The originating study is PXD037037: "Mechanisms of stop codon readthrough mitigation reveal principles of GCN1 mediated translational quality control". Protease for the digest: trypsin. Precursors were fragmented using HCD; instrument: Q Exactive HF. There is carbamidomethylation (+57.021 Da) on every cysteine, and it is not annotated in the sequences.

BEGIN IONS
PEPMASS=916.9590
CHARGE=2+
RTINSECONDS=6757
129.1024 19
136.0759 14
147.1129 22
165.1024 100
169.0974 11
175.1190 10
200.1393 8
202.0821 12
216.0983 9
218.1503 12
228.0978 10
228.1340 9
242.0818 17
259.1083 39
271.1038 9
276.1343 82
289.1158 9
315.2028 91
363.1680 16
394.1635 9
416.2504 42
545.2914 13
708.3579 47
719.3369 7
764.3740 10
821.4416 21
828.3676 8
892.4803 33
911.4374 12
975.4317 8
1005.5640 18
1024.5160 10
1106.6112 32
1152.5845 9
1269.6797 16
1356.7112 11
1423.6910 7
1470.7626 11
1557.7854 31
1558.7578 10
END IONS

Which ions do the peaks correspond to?
147.1129 is y1 +K | 218.1503 is y2 +A | 315.2028 is y3 +P | 416.2504 is y4 +T | 545.2914 is y5 +E | 708.3579 is y6 +Y | 821.4416 is y7 +I | 892.4803 is y8 +A | 1005.5640 is y9 +L | 1106.6112 is y10 +T | 1269.6797 is y11 +Y | 1356.7112 is y12 +S | 1470.7626 is y13 +N | 1557.7854 is y14 +S | 276.1343 is b2 +FQ | 363.1680 is b3 +S | 129.1024 is y1-H2O | 200.1393 is y2-H2O | 259.1083 is b2-NH3 | 169.0974 is int(PA) | 202.0821 is int(SN) | 216.0983 is int(QS) | 271.1038 is int(SNS-H2O) | 289.1158 is int(SNS) | 394.1635 is int(YET) | 136.0759 is imm(Y)

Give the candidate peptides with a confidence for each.
FQSNSYTLAIYETPAK
Posterior probability: 99%

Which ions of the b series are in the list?
b2 and b3.

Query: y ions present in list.
y1, y2, y3, y4, y5, y6, y7, y8, y9, y10, y11, y12, y13 and y14.

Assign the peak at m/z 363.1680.
m/z 363.1680 is b3: the first 3 residues (FQS), charge 1+.